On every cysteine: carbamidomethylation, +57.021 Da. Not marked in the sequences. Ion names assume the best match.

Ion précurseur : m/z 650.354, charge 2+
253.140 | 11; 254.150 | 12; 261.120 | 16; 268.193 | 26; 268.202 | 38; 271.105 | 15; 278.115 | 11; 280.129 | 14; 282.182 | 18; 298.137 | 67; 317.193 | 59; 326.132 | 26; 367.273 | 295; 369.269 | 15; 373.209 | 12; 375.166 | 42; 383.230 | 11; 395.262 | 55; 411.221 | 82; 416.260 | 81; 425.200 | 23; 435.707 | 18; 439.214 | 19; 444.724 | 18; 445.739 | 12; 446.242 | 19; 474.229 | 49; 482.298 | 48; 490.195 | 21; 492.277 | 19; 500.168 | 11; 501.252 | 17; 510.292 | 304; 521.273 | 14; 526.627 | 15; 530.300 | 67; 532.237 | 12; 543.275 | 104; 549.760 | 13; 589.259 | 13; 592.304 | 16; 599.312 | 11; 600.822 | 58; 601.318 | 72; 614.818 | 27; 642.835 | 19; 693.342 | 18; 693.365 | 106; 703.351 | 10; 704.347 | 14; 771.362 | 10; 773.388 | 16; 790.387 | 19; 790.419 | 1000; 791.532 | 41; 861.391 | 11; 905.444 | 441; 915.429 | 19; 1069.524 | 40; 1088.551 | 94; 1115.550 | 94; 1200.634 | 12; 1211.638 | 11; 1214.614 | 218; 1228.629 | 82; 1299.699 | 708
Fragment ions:
790.419,y7
1299.699,precursor
905.444,y8
510.292,b5
367.273,a4
693.365,y6
411.221,int LS[-18.0106]ID
416.260,y4
298.137,int S[-18.0106]ID
530.300,y5
317.193,y3
600.822,y11++
395.262,b4
482.298,a5
375.166,int PYN
490.195,int DPYN
492.277,b5-H2O
282.182,b3
501.252,y9-NH3++
592.304,y11-NH3++
773.388,y7-NH3
280.129,int S[-18.0106]ID-H2O
1200.634,y11
278.115,int YN
Rank 1: VLS[-18.0106]IDPYNVAAR, good
Elemental formula: C59H94N16O17
Matched intensity: 73%
Backbone bonds with an ion: 8 of 11
Protein: Type II and III secretion system protein (Amuc_1098, B2UR39)
Position in protein: 210-221
Protein's organism: Akkermansia muciniphila
Order not shown by the fragments: L2-S3, A10-R12

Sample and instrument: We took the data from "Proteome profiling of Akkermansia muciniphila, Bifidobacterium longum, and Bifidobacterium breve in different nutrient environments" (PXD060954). Organism(s): Akkermansia muciniphila ATCC BAA-835. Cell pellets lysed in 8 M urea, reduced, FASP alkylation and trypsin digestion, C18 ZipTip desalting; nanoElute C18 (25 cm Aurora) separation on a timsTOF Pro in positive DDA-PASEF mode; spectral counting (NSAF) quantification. Conditions of this sample: strain: ATCC BAA-835; treatment: monoculture; medium: BHI base medium; material: cell pellet; time: 24 h. The enzyme used for digestion was trypsin. Tandem mass spectra were obtained on timsTOF Pro.